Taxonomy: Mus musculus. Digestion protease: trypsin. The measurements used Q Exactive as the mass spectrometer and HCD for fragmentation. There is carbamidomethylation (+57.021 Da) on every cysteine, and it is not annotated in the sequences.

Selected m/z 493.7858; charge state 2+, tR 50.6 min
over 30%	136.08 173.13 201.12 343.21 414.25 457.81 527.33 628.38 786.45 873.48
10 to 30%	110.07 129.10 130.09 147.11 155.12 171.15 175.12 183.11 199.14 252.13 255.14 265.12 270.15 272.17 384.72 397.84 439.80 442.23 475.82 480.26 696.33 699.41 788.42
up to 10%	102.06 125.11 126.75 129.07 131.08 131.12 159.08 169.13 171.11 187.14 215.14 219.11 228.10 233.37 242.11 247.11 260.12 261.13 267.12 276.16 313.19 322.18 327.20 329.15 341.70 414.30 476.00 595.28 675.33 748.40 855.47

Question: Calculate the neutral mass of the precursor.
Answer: 985.557 Da, from (m/z − 1.00728) × 2.

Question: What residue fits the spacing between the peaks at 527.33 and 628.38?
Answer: gap=101.05; residue=threonine (T); residue mass=101.05

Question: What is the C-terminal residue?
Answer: Arginine, i.e. R.

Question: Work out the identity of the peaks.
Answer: 131.08 internal SA-CO, 159.08 internal SA, 173.13 a2, 175.12 y1, 183.11 b2-H2O, 187.14 internal TI-CO, 201.12 b2, 215.14 internal TI, 242.11 internal SAT-H2O, 255.14 y2-NH3, 260.12 internal SAT, 270.15 b3-H2O, 272.17 y2, 343.21 y3, 384.72 y8-H2O^2+, 414.25 y4, 442.23 b5-H2O, 527.33 y5, 628.38 y6, 699.41 y7, 786.45 y8, 855.47 y9-H2O, 873.48 y9

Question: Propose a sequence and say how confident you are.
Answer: LSSATIAAPR, probability 99%

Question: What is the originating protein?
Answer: Neurocan core protein (Ncan, P55066), residues 183 to 192.

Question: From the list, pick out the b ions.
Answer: b2.

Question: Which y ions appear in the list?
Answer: y1, y2, y3, y4, y5, y6, y7, y8 and y9.

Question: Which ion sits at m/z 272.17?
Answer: It is y2 at m/z 272.17: the last 2 residues (PR), charge 1+.